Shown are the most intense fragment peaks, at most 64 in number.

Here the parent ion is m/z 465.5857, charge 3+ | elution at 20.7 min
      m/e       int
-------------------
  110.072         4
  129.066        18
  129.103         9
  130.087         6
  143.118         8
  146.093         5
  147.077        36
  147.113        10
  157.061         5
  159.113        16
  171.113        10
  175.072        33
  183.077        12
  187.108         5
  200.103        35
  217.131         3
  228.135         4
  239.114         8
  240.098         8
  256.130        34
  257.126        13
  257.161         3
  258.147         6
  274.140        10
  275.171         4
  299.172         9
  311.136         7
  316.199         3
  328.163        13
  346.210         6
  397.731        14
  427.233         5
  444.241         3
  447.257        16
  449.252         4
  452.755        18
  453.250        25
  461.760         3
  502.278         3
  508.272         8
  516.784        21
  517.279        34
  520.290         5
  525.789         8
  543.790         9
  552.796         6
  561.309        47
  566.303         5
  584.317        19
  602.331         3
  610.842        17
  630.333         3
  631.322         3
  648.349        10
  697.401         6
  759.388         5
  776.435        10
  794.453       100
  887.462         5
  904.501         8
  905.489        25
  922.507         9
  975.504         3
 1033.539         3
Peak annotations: y1 +K = 147.113, y2 +Q = 275.171, y3 +A = 346.210, y4 +T = 447.257, y5 +H = 584.317, y6 +L = 697.401, y7 +P = 794.453, y7²⁺ = 397.731, y8 +Q = 922.507, y8²⁺ = 461.760, y9²⁺ +Q = 525.789, y10²⁺ +A = 561.309, y11²⁺ +V = 610.842, b2 +SS = 175.072, b3 +V = 274.140, y1-H2O = 129.103, y1-NH3 = 130.087, y2-H2O = 257.161, y2-NH3 = 258.147, y5-H2O = 566.303, y8-H2O = 904.501, y8-NH3 = 905.489, y8-H2O²⁺ = 452.755, y8-NH3²⁺ = 453.250, y9-NH3 = 1033.539, y9-H2O²⁺ = 516.784, y9-NH3²⁺ = 517.279, y10-NH3²⁺ = 552.796, y11-NH3²⁺ = 602.331, b2-H2O = 157.061, b3-H2O = 256.130, a2 = 147.077, int(VA-CO) = 143.118, int(SV-CO) = 159.113, int(VA) = 171.113, int(SV) = 187.108, int(AQ) = 200.103, int(HT) = 239.114, int(QQ) = 257.126, int(VAQ) = 299.172, int(AQQ) = 328.163, int(VAQQ) = 427.233, int(PLHT) = 449.252, int(PLHTA) = 520.290, int(PLHTAQ) = 648.349, immonium H = 110.072
Rank 1: SSVAQQPLHTAQK, confident
Calculated mass: 1393.7314 Da | Mass error: +2.8 ppm | Share of listed intensity explained: 86% | Bond coverage: 11 of 12

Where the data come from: Taxonomy: Homo sapiens. Fragmentation used: HCD.